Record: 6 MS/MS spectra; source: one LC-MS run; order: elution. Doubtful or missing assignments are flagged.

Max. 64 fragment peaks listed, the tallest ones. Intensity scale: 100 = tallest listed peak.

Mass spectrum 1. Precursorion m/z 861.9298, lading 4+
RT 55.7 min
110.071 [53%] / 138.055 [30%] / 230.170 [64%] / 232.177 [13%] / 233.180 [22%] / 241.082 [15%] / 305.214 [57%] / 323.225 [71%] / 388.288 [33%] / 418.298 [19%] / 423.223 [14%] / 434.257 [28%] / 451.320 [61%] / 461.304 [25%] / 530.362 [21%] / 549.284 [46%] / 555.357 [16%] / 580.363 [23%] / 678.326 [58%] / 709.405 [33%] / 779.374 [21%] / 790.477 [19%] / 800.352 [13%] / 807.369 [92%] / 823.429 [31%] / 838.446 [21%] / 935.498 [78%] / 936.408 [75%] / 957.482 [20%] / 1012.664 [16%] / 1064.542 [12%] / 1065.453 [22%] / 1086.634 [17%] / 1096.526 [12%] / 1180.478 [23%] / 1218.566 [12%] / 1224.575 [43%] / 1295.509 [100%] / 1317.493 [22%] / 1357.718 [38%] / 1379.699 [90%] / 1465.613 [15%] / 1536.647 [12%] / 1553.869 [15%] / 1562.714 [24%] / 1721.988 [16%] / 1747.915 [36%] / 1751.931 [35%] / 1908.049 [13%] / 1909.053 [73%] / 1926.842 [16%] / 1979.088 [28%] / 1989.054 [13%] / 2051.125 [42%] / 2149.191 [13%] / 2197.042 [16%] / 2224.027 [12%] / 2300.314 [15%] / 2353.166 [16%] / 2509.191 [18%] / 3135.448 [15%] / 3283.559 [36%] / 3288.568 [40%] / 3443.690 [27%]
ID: [+304.2071]-EDEEEEDDVAAPK[+304.2071]PPVEPEEEK[+304.2071], carrying a sodium ion in place of a proton (+21.982 Da) at an undetermined site (highly likely, 90%)
Species: Rattus norvegicus
Fragment assignments:
- 305.214: cleaved tag
- 434.257: b1
- 451.320: y1
- 530.362: internal PK[+304.2071]
- 549.284: b2
- 580.363: y2
- 678.326: b3
- 709.405: y3
- 779.374: a4
- 807.369: b4
- 838.446: y4
- 935.498: y5
- 936.408: b5
- 1065.453: b6
- 1180.478: b7
- 1295.509: b8
- 1379.699: y9
- 1465.613: b10
- 1536.647: b11
- 1909.053: y11
- 2051.125: y13

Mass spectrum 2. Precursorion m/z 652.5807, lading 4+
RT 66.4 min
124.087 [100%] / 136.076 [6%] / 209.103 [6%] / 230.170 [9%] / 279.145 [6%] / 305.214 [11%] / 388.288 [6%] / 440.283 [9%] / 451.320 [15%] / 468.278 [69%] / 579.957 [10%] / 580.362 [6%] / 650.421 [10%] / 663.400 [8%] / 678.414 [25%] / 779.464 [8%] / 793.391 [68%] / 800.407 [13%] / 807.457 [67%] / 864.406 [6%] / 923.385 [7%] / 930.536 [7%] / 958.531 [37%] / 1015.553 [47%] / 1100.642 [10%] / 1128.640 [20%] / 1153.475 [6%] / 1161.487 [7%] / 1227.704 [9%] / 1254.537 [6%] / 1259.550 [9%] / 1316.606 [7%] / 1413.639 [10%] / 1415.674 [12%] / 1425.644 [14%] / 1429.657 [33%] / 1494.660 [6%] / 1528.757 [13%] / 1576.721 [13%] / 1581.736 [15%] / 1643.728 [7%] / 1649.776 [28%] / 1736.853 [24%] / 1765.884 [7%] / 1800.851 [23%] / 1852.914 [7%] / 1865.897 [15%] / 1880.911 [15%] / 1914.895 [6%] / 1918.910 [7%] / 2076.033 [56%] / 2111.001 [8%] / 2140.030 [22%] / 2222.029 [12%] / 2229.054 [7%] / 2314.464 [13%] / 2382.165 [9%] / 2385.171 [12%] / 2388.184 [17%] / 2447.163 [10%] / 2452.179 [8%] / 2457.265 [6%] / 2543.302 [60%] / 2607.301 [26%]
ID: [+304.2071]-YPIEHGIITNWDDM[+15.9949]EK[+304.2071] with a sodium ion in place of a proton (+21.982 Da) (unlocalised) (highly likely, 90%)
Fragment assignments:
- 136.076: immonium Y
- 305.214: cleaved tag
- 440.283: a1
- 451.320: y1
- 468.278: b1
- 580.362: y2
- 650.421: a3
- 663.400: y3-CH4SO
- 678.414: b3
- 779.464: a4
- 800.407: y4-CH4SO
- 807.457: b4
- 864.406: y4
- 1227.704: b8
- 1316.606: y8-CH4SO
- 1736.853: y12-CH4SO
- 1800.851: y12
- 1852.914: a13
- 1865.897: y13-CH4SO
- 1880.911: b13
- 2076.033: y15-CH4SO
- 2140.030: y15
- 2607.301: precursor

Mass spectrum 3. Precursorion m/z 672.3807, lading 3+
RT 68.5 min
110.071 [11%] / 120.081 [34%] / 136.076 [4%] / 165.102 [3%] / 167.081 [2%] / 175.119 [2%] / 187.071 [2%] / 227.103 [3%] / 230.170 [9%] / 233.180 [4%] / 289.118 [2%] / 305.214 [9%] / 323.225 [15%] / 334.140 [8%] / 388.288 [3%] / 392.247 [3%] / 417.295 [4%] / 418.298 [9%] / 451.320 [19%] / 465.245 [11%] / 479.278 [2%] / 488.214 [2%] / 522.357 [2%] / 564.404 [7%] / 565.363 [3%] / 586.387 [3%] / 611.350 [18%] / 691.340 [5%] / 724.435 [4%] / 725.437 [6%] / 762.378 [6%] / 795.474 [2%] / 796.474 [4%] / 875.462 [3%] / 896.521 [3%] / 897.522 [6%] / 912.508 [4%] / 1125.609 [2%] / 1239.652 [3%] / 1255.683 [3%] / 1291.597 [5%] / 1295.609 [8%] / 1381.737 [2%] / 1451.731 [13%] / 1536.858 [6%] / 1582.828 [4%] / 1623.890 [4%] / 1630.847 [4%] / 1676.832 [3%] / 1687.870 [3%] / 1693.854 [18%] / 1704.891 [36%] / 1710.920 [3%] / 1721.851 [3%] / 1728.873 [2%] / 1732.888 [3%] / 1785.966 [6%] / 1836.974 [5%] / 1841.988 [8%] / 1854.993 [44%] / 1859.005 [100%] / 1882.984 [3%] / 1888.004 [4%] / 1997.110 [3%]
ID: [+304.2071]-SSPAITLENPDIK[+304.2071] and a sodium ion in place of a proton (+21.982 Da), position not fixed by the fragments (about even, 40%)
Fragment assignments:
- 305.214: cleaved tag
- 392.247: b1
- 451.320: y1
- 479.278: b2
- 564.404: y2
- 1125.609: b8
- 1239.652: b9
- 1255.683: y8
- 1451.731: b11
- 1536.858: y11
- 1623.890: y12

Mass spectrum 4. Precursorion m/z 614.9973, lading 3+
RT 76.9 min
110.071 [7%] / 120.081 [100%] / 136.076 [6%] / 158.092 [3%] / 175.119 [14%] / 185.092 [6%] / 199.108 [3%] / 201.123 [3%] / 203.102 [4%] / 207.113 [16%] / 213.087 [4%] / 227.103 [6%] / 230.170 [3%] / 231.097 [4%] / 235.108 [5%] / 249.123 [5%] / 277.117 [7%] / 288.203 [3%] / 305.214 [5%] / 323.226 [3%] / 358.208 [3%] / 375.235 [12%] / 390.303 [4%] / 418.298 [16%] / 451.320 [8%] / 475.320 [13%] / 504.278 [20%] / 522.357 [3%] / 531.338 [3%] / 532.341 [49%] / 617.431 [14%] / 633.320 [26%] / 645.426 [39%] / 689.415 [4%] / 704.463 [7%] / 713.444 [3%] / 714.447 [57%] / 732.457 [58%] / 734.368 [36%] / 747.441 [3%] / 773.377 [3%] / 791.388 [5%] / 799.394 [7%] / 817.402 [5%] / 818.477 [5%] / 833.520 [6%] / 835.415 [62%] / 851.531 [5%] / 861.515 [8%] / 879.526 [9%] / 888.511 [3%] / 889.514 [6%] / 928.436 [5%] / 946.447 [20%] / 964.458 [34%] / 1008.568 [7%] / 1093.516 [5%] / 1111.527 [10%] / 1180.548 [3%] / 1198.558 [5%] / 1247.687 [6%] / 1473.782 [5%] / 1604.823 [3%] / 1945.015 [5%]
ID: [+304.2071]-IGGLSFETTEESLR (almost certain, 99%)
PTMs: a TMTpro tag on the N-terminus; Bonds covered: 13 of 13; Species: Rattus norvegicus
Fragment assignments:
- 120.081: immonium F
- 158.092: y1-NH3
- 175.119: y1
- 185.092: internal TT-H2O
- 201.123: internal LS
- 203.102: internal TT
- 207.113: internal SF-CO
- 213.087: internal ET-H2O
- 231.097: internal ET
- 235.108: internal SF
- 249.123: internal FE-CO
- 277.117: internal FE
- 288.203: y2
- 305.214: cleaved tag
- 358.208: y3-NH3
- 375.235: y3
- 390.303: a1
- 418.298: b1
- 475.320: b2
- 504.278: y4
- 532.341: b3
- 617.431: a4
- 633.320: y5
- 645.426: b4
- 704.463: a5
- 714.447: b5-H2O
- 732.457: b5
- 734.368: y6
- 817.402: y7-H2O
- 835.415: y7
- 851.531: a6
- 861.515: b6-H2O
- 879.526: b6
- 946.447: y8-H2O
- 964.458: y8
- 1008.568: b7
- 1093.516: y9-H2O
- 1111.527: y9
- 1180.548: y10-H2O
- 1198.558: y10

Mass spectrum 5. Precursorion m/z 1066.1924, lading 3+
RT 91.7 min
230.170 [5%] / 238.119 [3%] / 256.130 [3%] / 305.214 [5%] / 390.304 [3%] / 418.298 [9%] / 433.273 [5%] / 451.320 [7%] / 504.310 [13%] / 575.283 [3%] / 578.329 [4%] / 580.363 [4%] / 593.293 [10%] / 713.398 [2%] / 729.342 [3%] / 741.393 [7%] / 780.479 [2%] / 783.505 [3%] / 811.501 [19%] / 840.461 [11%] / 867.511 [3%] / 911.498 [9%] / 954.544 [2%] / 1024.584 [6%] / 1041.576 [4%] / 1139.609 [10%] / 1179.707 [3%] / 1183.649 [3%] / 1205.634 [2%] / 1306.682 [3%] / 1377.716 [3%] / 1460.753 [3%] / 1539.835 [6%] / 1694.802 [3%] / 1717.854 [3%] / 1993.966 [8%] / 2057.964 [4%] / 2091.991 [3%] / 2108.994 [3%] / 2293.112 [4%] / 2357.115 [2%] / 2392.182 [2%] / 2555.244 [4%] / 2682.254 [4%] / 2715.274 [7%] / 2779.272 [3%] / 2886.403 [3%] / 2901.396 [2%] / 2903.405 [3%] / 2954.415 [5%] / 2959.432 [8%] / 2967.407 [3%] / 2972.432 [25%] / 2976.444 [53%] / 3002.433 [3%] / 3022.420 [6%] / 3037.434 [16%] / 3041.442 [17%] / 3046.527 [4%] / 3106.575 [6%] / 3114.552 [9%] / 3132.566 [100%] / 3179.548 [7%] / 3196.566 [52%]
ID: [+304.2071]-LC[+57.0215]YVALDFEQEM[+15.9949]ATAASSSSLEK[+304.2071] with a sodium ion in place of a proton (+21.982 Da) (unlocalised) (highly likely, 90%)
Fragment assignments:
- 305.214: cleaved tag
- 390.304: a1
- 418.298: b1
- 451.320: y1
- 578.329: b2
- 580.363: y2
- 713.398: a3
- 741.393: b3
- 780.479: y4
- 840.461: b4
- 867.511: y5
- 911.498: b5
- 954.544: y6
- 1024.584: b6
- 1041.576: y7
- 1139.609: b7
- 1183.649: y9
- 1694.802: b11
- 1717.854: y14-CH4SO
- 1993.966: y16-CH4SO
- 2057.964: y16
- 2091.991: b16-CH4SO
- 2108.994: y17-CH4SO
- 2293.112: y19-CH4SO
- 2357.115: y19
- 2392.182: y20-CH4SO
- 2555.244: y21-CH4SO
- 2682.254: b22-CH4SO
- 2715.274: y22-CH4SO
- 2779.272: y22
- 3196.566: precursor

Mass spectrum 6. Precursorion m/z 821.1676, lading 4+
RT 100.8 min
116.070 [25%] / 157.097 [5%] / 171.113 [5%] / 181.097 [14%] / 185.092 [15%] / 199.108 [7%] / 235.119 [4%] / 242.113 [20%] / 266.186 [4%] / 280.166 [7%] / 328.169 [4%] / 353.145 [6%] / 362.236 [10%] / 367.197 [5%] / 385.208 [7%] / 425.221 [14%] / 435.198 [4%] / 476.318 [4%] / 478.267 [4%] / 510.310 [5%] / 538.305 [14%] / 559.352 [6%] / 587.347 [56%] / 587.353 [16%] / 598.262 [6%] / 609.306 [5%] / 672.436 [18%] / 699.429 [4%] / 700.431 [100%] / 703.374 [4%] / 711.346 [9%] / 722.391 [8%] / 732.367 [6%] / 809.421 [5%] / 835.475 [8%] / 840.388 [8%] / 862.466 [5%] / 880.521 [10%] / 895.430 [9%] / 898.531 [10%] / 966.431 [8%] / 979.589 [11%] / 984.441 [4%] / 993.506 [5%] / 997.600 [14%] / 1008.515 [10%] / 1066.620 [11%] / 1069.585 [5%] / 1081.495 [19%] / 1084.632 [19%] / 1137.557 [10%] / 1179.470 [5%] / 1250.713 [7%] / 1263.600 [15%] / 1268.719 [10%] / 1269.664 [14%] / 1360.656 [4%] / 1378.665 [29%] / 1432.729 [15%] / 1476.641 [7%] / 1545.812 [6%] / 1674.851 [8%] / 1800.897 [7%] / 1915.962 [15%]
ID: [+304.2071]-GPQLPTVSPSPPVMIPTVPHAEYIEGS[+79.9663]P (highly likely, 85%)
PTMs: a TMTpro tag on the N-terminus and phosphorylation on S27; Bonds covered: 10 of 27; Species: Rattus norvegicus
Fragment assignments:
- 116.070: y1
- 171.113: internal PT-CO
- 181.097: internal PT-H2O
- 185.092: y2-H3PO4
- 199.108: internal PT
- 235.119: internal PH
- 242.113: y3-H3PO4
- 328.169: internal PVM
- 362.236: b1
- 385.208: internal PTVS
- 425.221: internal PPVM
- 435.198: internal PHAE
- 478.267: internal PSPPV
- 538.305: internal PPVMI
- 559.352: a3
- 587.347: b3
- 598.262: internal PHAEY
- 609.306: internal PSPPVM
- 672.436: a4
- 700.431: b4
- 711.346: internal PHAEYI
- 880.521: b6-H2O
- 898.531: b6
- 979.589: b7-H2O
- 984.441: y9-H3PO4
- 997.600: b7
- 1066.620: b8-H2O
- 1081.495: y10-H3PO4
- 1084.632: b8
- 1179.470: y10
- 1250.713: b10-H2O
- 1268.719: b10
- 1378.665: y13-H3PO4
- 1476.641: y13
- 1915.962: y18-H3PO4

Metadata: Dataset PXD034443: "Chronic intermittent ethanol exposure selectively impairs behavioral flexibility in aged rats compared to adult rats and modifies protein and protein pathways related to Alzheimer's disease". Species of origin: Rattus norvegicus. The sample: material: hippocampus; time: young adult (8 weeks old at start); tmt mix: ethanol gavage and water gavage rats; fraction: 24. Digestion protease: trypsin. Spectra from Q Exactive HF.